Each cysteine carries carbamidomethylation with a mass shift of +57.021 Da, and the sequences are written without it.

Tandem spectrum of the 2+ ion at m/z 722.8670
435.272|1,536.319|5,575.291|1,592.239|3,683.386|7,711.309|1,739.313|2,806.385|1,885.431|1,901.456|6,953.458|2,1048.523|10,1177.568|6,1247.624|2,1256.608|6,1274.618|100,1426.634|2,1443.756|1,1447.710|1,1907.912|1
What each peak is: y(3) at 435.272, y(4) at 536.319, y(5) at 683.386, y(6) at 901.456, y(7) at 1048.523, y(8) at 1177.568, y(9) at 1274.618, y(9)-H2O at 1256.608, internal-PEFW[Dioxidation] at 592.239, internal-PEFW[Dioxidation]F at 739.313
Best match: GIPEFW[Dioxidation]FTIFR (prob. 0.90)
Chemical formula: C72H97N15O17
Error: +0.5 ppm
Bonds covered: 7 of 10
Organism: Mus musculus
Measured neutral mass: 1443.719 Da
Stretches of unproven order: G1-I2, I9-R11

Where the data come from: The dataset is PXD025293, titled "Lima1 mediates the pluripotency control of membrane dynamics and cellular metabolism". Organism of origin: Mus musculus. Sample details: treatment: proximity-dependent biotinylation of Lima1 interactors; extract: anti-biotin antibody enrichment of biotinylated peptides. Proteins were subjected to digestion with trypsin. For these measurements the instrument was timsTOF Pro. These are deconvoluted peaks, so an ion of higher charge, the precursor included, can appear at its 1+ m/z.